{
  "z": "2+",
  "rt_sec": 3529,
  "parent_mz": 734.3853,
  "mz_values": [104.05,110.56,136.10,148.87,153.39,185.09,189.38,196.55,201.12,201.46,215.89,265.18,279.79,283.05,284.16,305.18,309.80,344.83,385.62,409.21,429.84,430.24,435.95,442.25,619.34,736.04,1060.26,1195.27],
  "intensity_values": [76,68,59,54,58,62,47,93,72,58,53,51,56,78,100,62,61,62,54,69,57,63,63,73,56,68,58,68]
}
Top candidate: SPVVC(cam)VLGHVDTGK
Probability: 60%
Other candidates: none of these (40%)
Labelled peaks: b2 at 185.09; b3 at 284.16; y3 at 305.18

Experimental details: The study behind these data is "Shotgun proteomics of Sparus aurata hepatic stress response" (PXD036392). The biological material was derived from Sparus aurata. Experimental condition: material: liver; trial: net handling; time: 45 days. Proteolysis was carried out with trypsin. Tandem mass spectra were obtained on Q Exactive.